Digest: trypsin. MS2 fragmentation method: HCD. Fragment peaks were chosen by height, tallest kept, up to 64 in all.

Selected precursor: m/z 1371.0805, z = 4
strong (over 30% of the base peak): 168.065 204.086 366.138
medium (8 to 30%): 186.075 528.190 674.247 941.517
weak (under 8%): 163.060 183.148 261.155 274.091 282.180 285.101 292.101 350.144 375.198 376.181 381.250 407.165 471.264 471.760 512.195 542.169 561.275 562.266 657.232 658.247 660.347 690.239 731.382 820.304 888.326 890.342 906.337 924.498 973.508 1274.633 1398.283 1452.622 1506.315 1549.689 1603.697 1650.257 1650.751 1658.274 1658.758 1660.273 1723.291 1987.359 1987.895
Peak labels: y_3 261.16 | y_4 375.20 | y_5 561.28 | y_6 660.35 | y_7 731.38 | y_9 941.52 | y_9(2+) 471.26 | b_2 285.10 | b_7 906.34 | y_9-17 924.50 | b_7-18 888.33 | HexNAc-2H2O 168.07 | HexNAc-H2O 186.08 | HexNAc 204.09 | NeuAc-H2O 274.09 | NeuAc 292.10 | HexHexNAc 366.14 | HexHexNAcFuc 512.20 | Hex2HexNAc 528.19 | HexHexNAcNeuAc 657.23 | Y1(2+) 1650.26 | Y1+Fuc(2+) 1723.29 | internal PIA 282.18 | internal VPIA 381.25 | Y1(2+)+i 1650.75
Candidates, best first:
1. M[+15.9949]HYDQSQPPYYN[+2383.8406]VTAMNVPIAVWNGGK picked at isotope +1 - 90%
Modifications: oxidation on M1 and an N-glycan of composition HexNAc4Hex7Fuc1NeuAc1 on N12
Elemental formula: C230H351N41O108S2
Theoretical neutral mass: 5479.2675 Da
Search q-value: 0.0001
Order taken from the database: M1-H2, Y3-Q7, P8-V18, P19-I20, G25-K27